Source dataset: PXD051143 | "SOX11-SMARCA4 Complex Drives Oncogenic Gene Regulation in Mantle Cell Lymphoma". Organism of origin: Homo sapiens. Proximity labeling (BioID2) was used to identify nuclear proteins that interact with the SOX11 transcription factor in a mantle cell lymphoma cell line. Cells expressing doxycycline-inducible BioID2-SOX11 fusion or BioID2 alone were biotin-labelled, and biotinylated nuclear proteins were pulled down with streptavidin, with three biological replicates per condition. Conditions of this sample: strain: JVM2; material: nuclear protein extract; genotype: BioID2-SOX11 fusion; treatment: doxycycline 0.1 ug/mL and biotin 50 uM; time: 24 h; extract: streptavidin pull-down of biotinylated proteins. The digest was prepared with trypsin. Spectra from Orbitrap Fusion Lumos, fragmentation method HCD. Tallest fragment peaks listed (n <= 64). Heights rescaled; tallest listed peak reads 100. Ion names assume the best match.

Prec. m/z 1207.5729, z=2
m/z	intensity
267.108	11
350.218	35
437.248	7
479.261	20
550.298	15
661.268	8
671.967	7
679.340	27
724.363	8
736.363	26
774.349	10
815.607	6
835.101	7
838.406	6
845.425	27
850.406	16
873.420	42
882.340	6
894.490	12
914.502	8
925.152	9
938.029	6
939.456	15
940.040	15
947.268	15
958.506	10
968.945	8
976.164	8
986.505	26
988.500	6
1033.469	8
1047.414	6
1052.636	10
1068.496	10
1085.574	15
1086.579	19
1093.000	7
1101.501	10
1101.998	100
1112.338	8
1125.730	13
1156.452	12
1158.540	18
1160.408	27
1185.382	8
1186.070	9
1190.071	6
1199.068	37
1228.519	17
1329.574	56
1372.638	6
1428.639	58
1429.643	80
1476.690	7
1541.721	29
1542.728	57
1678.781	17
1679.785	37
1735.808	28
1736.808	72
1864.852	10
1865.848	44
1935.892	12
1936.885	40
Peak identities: y3 437.248, y6 724.363, y7 838.406, y8 939.456, y9 1068.496, y10 1228.519, y11 1329.574, y12 1428.639, y13 1541.721, y14 1678.781, y15 1735.808, y16 1864.852, y17 1935.892, y19^2 1101.501, b3 350.218, b4 479.261, b5 550.298, b6 679.340, b7 736.363, b8 873.420, b9 986.505, b10 1085.574, a8 845.425, a9 958.506, prec-NH3^2 1199.068, int(HE) 267.108, b10+i 1086.579, y12+i 1429.643
Ranked matches: {"VLHEAEGHIVTC[+57.0215]ETNTGEVYR": 0.99}
Elemental formula: C102H160N30O36S
Calculated mass: 2413.1332 Da
Matched intensity: 51%
Bonds covered: 15 of 20
Precursor neutral mass: 2413.131 Da